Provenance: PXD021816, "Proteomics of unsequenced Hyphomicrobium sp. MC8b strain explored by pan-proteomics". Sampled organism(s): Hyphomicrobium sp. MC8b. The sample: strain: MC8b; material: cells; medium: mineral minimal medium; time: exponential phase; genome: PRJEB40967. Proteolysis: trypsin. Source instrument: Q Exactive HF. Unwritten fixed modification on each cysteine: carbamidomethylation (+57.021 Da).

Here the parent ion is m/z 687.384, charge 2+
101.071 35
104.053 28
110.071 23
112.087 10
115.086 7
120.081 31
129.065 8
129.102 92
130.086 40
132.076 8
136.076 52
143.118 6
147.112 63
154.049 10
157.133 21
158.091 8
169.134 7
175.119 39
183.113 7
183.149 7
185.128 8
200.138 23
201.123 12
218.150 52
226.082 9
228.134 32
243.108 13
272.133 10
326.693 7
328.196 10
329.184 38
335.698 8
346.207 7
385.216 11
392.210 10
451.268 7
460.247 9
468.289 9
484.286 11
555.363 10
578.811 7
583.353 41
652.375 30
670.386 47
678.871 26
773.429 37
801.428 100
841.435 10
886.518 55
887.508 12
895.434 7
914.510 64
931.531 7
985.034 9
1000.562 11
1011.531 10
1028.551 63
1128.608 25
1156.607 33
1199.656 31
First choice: RDLVVSMLNQAK (almost certain, 99%)
Modifications: none
Monoisotopic mass: 1372.7497 Da
Matched intensity: 78%
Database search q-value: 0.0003
Source protein: aspartate transaminase (SAMN04488557_0821, A0A1I7MZB9)
Residues: 302-313
Measured neutral mass: 1372.753 Da
Marked peaks: b7+ at 801.428; y1-H2O+ at 129.102; b8+ at 914.510; b9+ at 1028.551; y1+ at 147.112; a8+ at 886.518; y2+ at 218.150; b6+ at 670.386; b5+ at 583.353; y1-NH3+ at 130.086; y3-NH3+ at 329.184; a7+ at 773.429; Q immonium at 101.071; b10+ at 1156.607; LN internal at 228.134; y11-H2O+ at 1199.656; b6-H2O+ at 652.375; M immonium at 104.053; parent-NH3++ at 678.871; a10+ at 1128.608; y2-H2O+ at 200.138; NQ internal at 243.108; y2-NH3+ at 201.123; b4+ at 484.286; a9+ at 1000.562; b3+ at 385.216; R-NH3 immonium at 112.087; b7-H2O++ at 392.210; a5+ at 555.363; b9-NH3+ at 1011.531; b2+ at 272.133; y3-H2O+ at 328.196; y4+ at 460.247; b6++ at 335.698; b6-H2O++ at 326.693; b10++ at 578.811; y3+ at 346.207